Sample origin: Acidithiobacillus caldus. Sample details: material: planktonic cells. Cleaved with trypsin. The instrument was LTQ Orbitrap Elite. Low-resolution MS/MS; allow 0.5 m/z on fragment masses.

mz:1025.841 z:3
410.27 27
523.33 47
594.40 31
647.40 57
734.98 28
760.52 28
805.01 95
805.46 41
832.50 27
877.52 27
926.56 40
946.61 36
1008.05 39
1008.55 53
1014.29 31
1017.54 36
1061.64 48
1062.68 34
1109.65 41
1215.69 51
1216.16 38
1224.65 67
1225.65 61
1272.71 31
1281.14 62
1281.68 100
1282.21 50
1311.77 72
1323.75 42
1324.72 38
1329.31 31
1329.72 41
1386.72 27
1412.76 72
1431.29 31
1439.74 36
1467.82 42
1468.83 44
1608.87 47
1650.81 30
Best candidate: GGVPMIHGNVVYVGSPVTSDYDAINLDTGK
Estimated confidence: fairly confident
Other candidates: n/a
Matched intensity: 49% | Cleavages seen: 9 of 29 | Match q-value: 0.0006 | Protein: TetH (tetH, A4ZV25) | Residues: 395-424 | Protein's organism: Acidithiobacillus caldus | Order taken from the database: G1-V11, Y12-V13, G14-S15, P16-V17, S19-D20, D22-A23, N25-K30
Ion assignments:
647.40: y6
760.52: y7
946.61: y9
1109.65: y10
1311.77: y12
1412.76: y13
1608.87: y15
805.01: y15++
1008.05: y19++
1061.64: b11
1323.75: b13
1467.82: b15
832.50: b17++
926.56: y18++ or b19++
1224.65: y11 or b12
1062.68: b11 13C
1324.72: b13 13C
1468.83: b15 13C